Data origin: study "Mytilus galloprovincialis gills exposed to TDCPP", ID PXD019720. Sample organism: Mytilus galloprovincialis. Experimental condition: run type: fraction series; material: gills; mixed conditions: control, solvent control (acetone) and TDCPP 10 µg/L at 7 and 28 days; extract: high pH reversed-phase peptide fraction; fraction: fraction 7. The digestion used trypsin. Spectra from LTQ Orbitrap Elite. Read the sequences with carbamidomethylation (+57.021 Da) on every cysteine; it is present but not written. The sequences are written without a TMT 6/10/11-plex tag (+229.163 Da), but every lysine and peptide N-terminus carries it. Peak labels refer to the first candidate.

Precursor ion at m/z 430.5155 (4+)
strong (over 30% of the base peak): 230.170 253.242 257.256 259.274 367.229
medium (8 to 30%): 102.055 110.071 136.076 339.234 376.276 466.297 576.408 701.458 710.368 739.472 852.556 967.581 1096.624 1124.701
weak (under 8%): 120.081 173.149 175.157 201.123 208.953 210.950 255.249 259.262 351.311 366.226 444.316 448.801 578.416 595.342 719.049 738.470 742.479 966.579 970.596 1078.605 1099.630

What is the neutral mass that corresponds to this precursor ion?
(m/z − 1.00728) × 4 = 1718.033 Da.

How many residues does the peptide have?
The peptide is 8 residues long.

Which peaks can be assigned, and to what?
376.276 (y1) | 448.801 (y3(2+)) | 1124.701 (y5) | 367.229 (b1) | 466.297 (b2) | 595.342 (b3) | 710.368 (b4) | 339.234 (a1) | 102.055 (imm E) | 110.071 (imm H) | 136.076 (imm Y) | 230.170 (whole tag)

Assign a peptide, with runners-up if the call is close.
HVEDLYKK
Certainty: confident

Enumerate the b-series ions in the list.
b1, b2, b3 and b4.

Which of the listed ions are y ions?
y1, y3 and y5.

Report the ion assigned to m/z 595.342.
Ion b3 is the peak at m/z 595.342: the first 3 residues (HVE), charge 1+.

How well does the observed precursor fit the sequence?
Taking 430.5157 as the calculated m/z, the error equals -0.4 ppm.